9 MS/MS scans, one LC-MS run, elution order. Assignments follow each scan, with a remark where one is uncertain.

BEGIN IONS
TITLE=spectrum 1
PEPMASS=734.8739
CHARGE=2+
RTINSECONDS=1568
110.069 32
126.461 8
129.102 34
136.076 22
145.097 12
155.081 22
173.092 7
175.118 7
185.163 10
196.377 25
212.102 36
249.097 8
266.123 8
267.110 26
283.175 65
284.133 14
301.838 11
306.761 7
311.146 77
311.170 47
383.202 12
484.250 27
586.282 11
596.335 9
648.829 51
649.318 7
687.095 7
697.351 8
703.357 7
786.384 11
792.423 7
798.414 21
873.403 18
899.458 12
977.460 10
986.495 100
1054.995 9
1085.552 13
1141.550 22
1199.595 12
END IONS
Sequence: none found

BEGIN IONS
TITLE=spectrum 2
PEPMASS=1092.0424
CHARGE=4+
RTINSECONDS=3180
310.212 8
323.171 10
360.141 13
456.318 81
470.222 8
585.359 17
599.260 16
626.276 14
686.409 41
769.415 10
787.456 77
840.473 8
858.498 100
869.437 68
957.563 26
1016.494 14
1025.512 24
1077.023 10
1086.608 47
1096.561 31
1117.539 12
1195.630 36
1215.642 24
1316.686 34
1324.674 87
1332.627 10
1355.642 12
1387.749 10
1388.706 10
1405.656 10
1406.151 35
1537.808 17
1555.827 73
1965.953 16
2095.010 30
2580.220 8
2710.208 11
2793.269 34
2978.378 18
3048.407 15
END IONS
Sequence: unassigned

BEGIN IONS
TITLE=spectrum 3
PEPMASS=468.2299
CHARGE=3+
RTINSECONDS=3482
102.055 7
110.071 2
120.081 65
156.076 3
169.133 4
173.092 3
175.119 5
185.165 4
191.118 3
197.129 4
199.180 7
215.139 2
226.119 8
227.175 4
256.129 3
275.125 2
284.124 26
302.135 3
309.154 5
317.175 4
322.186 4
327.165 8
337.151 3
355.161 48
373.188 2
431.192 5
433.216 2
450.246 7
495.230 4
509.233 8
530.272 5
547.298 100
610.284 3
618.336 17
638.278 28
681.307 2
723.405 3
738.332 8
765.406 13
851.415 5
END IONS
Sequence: no peptide assigned

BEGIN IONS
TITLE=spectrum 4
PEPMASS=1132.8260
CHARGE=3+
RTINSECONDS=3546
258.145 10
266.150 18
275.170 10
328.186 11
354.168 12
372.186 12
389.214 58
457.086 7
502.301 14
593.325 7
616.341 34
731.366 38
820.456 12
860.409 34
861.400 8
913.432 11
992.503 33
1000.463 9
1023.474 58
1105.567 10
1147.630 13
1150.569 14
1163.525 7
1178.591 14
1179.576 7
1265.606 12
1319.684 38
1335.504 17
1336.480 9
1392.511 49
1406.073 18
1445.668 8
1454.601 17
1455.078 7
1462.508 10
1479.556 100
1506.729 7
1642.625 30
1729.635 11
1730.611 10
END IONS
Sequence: no confident match

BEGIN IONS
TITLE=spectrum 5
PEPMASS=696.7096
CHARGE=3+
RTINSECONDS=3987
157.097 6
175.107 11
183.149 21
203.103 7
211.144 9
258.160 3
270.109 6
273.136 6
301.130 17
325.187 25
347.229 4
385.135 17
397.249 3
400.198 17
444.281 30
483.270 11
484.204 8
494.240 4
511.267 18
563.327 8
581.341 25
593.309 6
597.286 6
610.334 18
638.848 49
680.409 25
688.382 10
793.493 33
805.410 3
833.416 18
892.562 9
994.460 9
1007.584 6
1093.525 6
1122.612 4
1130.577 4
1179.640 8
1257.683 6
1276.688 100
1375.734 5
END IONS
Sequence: no confident match

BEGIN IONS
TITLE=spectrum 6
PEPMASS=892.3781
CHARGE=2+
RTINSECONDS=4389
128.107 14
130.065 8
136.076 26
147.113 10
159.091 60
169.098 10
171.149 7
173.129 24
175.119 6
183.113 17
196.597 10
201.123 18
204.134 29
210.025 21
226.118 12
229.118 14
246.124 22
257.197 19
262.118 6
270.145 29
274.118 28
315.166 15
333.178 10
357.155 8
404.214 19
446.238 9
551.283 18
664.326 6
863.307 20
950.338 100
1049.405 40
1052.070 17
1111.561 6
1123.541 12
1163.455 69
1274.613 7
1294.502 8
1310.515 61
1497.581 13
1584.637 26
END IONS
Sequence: unassigned

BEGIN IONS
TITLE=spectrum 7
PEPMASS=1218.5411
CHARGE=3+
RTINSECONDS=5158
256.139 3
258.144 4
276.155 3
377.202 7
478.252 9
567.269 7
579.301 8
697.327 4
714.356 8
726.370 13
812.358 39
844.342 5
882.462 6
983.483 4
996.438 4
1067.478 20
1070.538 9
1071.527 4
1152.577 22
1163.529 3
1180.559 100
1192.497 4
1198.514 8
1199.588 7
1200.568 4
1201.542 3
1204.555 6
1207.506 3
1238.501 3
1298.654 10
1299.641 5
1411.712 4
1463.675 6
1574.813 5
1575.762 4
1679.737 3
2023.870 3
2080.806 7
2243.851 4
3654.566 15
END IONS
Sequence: unknown

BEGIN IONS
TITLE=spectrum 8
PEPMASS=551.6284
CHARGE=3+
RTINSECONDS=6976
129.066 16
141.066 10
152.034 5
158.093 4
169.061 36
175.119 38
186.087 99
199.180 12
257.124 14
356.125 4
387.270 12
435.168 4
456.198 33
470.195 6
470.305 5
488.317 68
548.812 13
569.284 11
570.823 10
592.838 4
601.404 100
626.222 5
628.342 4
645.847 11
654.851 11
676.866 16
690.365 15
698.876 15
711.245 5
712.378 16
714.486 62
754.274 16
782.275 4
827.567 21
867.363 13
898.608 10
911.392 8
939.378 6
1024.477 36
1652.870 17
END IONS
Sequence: no confident match

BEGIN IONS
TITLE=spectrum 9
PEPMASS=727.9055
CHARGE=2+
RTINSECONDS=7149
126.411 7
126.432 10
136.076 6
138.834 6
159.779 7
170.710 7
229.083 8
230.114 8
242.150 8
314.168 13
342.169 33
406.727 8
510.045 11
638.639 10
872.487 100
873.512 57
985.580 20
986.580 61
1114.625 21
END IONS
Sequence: not identified

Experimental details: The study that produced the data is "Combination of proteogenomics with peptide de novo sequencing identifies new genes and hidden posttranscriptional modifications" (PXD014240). Biological source: Sordaria macrospora. Protein digestion was performed with trypsin.